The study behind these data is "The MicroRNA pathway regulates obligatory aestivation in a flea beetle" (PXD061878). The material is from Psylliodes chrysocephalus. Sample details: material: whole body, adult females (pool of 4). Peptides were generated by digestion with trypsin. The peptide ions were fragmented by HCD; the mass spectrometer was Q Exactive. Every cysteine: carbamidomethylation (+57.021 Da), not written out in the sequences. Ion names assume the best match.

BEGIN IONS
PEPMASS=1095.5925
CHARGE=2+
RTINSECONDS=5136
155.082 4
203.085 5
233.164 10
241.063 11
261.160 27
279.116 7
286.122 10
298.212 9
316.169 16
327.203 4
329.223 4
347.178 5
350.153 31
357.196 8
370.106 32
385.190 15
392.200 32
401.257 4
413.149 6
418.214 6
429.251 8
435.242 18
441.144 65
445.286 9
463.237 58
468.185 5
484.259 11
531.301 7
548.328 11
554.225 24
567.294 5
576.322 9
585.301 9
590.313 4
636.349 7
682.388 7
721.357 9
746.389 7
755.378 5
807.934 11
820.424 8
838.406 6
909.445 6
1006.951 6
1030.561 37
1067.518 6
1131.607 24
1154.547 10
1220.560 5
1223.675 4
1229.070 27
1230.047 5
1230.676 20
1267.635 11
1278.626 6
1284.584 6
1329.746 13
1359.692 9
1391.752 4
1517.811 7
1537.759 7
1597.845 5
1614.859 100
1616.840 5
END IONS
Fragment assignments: 590.313 is y5+; 721.357 is y6+; 820.424 is y7+; 1030.561 is y9+; 1131.607 is y10+; 1230.676 is y11+; 1329.746 is y12+; 1517.811 is y14+; 1614.859 is y15+; 807.934 is y15++; 261.160 is b2+; 392.200 is b3+; 463.237 is b4+; 576.322 is b5+; 1597.845 is y15-NH3+; 233.164 is a2+; 435.242 is a4+; 548.328 is a5+; 155.082 is internal PG; 203.085 is internal MA; 279.116 is internal FM; 286.122 is internal PGM; 316.169 is internal MAL; 350.153 is internal FMA; 385.190 is internal PGMV; 484.259 is internal PGMVV
Ranking:
1) IFMALPGMVVTPIVMNSLEK: firm
Mods: none; Calculated monoisotopic mass: 2189.1662 Da; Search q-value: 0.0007; From protein: Sidoreflexin (PSYICH_LOCUS658, A0A9P0CI27); Protein's organism: Psylliodes chrysocephalus; Observed mass: 2189.170 Da; Residues whose order the peaks leave open: I1-F2, G7-M8, P12-I13, N16-K20